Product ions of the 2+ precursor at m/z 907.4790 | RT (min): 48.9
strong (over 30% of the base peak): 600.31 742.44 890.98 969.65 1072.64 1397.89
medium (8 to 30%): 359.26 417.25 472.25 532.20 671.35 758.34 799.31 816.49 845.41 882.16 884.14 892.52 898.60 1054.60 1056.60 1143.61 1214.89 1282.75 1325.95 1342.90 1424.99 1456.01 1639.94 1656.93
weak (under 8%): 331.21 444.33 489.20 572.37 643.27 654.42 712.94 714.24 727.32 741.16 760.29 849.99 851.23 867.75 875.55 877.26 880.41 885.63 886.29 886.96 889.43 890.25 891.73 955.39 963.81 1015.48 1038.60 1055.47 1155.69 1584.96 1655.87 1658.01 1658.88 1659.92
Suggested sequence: (+229.16)-ELQAAGK(+42.01)SPEDLER
Confidence: 99%
Elemental formula: C74[13C]4H129N20[15N]O28; Calculated mass: 1812.9420 Da; Precursor error: +0.8 ppm; Backbone bonds with an ion: 11 of 13; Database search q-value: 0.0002; Organism: Homo sapiens
Ions assigned: 417.25 -> y3; 532.20 -> y4; 758.34 -> y6; 845.41 -> y7; 1015.48 -> y8; 1072.64 -> y9; 1143.61 -> y10; 1214.89 -> y11; 1342.90 -> y12; 1456.01 -> y13; 359.26 -> b1; 472.25 -> b2; 600.31 -> b3; 671.35 -> b4; 742.44 -> b5; 799.31 -> b6; 969.65 -> b7; 1056.60 -> b8; 1282.75 -> b10; 1397.89 -> b11; 1639.94 -> b13; 1054.60 -> y9-H2O; 654.42 -> b4-NH3; 1038.60 -> b8-H2O; 331.21 -> a1; 444.33 -> a2; 898.60 -> parent-H2O 2+

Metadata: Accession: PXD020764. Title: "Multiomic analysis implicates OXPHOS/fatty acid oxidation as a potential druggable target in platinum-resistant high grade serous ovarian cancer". Source species: Homo sapiens. Paired high grade serous ovarian cancer cell lines taken from three patients before and after acquiring platinum resistance were treated with carboplatin (8 and 24 hours) or vehicle, in biological triplicate, and profiled by multiomics to find pathways linked to resistance. These runs are the acetylome of the cell lines, multiplexed as six TMT-10plex groups, each with a pooled bridge channel. Experimental condition: material: cells; health: high grade serous ovarian cancer; extract: acetyl-lysine peptide enrichment (acetylome); multiplexed conditions: cell line pairs (platinum-sensitive and resistant), carboplatin 8 h, 24 h or vehicle, plus bridge channel. Digest: trypsin. Tandem mass spectra were obtained on Orbitrap Fusion by means of CID fragmentation. Expect fragment mass errors of up to 0.5 m/z.